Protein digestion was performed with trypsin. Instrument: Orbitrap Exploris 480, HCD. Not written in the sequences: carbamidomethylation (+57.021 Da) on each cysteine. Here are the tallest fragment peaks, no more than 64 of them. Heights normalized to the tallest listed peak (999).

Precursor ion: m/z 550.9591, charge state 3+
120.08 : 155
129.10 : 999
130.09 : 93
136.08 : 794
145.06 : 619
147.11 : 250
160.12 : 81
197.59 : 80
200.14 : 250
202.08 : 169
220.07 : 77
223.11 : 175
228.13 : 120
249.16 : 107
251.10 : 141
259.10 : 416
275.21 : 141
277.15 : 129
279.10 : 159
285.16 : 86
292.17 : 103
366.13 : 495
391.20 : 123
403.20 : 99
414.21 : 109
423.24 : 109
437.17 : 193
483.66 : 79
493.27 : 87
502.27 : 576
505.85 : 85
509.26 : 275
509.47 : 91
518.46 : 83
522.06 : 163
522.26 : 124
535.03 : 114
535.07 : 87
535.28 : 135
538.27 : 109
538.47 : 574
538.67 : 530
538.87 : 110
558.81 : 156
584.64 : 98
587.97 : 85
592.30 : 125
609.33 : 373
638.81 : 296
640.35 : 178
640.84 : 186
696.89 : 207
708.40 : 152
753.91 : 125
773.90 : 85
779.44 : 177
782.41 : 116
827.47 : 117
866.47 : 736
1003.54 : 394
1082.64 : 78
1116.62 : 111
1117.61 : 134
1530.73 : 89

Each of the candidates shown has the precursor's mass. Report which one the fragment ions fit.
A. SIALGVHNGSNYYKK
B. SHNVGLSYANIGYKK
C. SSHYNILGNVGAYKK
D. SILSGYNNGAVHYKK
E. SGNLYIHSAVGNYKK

Option E: SGNLYIHSAVGNYKK. Totals of matched b and y ions: 3 for A, 3 for B, 4 for C, 3 for D and 16 for E.

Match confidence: very strong, 99%
What each peak is: y1+ = 147.11 | y2+ = 275.21 | y5+ = 609.33 | y6+ = 708.40 | y7+ = 779.44 | y8+ = 866.47 | y9+ = 1003.54 | y9++ = 502.27 | y10+ = 1116.62 | y10++ = 558.81 | y11++ = 640.35 | y12++ = 696.89 | y13++ = 753.91 | y14++ = 782.41 | b2+ = 145.06 | b3+ = 259.10 | y1-H2O+ = 129.10 | y1-NH3+ = 130.09 | y9-H2O++ = 493.27 | y14-NH3++ = 773.90 | int(NL-CO) = 200.14 | int(NL) = 228.13 | int(LY-CO) = 249.16 | int(LY) = 277.15 | int(GNL) = 285.16 | int(YK) = 292.17 | int(NLY) = 391.20 | int(YIH) = 414.21 | imm(Y) = 136.08 | y11++ M+1 = 640.84 | y10+ M+1 = 1117.61